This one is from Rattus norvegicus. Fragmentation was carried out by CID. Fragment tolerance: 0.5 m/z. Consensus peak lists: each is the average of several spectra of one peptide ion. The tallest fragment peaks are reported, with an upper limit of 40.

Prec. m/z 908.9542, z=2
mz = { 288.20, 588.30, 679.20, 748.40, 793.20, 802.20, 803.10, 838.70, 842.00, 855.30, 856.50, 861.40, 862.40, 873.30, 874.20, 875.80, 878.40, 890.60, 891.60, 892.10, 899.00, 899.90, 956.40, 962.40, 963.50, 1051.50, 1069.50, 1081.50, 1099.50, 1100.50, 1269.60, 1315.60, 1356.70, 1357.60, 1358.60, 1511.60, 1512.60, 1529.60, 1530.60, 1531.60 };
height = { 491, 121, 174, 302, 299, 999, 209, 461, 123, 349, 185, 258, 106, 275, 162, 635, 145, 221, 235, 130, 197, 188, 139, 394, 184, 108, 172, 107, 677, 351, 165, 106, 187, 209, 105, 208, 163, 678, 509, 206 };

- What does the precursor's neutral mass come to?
  1815.894 Da [(m/z − 1.00728) × 2].

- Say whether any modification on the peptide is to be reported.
  Yes. To be listed: carbamidomethylation on C11.

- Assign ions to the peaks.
  288.20 is y2, 588.30 is y6, 748.40 is y7, 861.40 is y8, 962.40 is y9, 1099.50 is y10, 1269.60 is y12, 1356.70 is y13, 802.20 is y15^2, 855.30 is b8, 956.40 is b9, 1069.50 is b10, 1357.60 is b13, 1529.60 is b15, 1081.50 is y10-H2O, 1051.50 is b10-H2O, 1511.60 is b15-H2O, 862.40 is y8 M+1, 963.50 is y9 M+1, 1100.50 is y10 M+1, 1358.60 is b13 M+1, 1512.60 is b15-H2O M+1, 1530.60 is b15 M+1

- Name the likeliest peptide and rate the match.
    VDFVSGLHTLC[Carbamidomethyl]GAGDIR (prob. 99%)

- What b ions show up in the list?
  b8, b9, b10, b13 and b15.